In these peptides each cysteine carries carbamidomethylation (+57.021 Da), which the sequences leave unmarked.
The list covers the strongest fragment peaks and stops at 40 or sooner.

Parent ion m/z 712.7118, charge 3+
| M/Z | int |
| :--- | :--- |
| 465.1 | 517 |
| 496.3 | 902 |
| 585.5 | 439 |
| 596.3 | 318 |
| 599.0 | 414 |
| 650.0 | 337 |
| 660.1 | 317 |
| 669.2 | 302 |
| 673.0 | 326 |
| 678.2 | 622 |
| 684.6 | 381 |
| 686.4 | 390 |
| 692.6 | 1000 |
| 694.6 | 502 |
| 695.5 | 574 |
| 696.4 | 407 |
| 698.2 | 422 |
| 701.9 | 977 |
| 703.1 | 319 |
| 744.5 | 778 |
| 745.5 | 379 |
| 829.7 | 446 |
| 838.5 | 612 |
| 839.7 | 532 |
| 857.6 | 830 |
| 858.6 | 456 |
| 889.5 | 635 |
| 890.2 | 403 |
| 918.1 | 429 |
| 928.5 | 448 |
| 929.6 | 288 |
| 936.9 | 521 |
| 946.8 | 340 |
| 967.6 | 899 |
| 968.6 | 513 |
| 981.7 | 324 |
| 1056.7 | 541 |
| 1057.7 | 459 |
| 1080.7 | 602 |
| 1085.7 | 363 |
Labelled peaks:
- y4, 496.3
- y8, 967.6
- b7, 857.6
- b6, 744.5
- b15++, 889.5
- y7, 838.5
- y9, 1080.7
- b9, 1056.7
- b8++ or y12+++, 465.1
- y8 13C, 968.6
- b9 13C, 1057.7
- b7 13C, 858.6
- b8, 928.5
- b10++, 585.5
- b6 13C, 745.5
- b11++, 650.0
- b17++, 981.7
- b8 13C, 929.6
Match: [-17.0265]-QRFLSELAQLEENVHLAR
Estimated confidence: 0.99
Not ruled out: none in contention
Calculated mass: 2135.1124 Da
Mass error: +0.6 ppm
Protein match: Myomesin 2 (Myom2, Q14BI5)
Position in protein: 102-119
Protein's organism: Mus musculus
Precursor neutral mass: 2135.114 Da
Residues the ladder does not order: Q1-E6, E12-V14, L16-A17

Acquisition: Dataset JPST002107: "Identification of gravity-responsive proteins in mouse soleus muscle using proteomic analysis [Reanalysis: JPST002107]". Sampled organism(s): Mus musculus. Sample conditions: strain: C57BL/6J; material: soleus muscle; treatment: hindlimb unloading. The protein sample was treated with trypsin for digestion. The peptides were measured on LTQ Orbitrap Elite. Fragment tolerance: 0.5 m/z.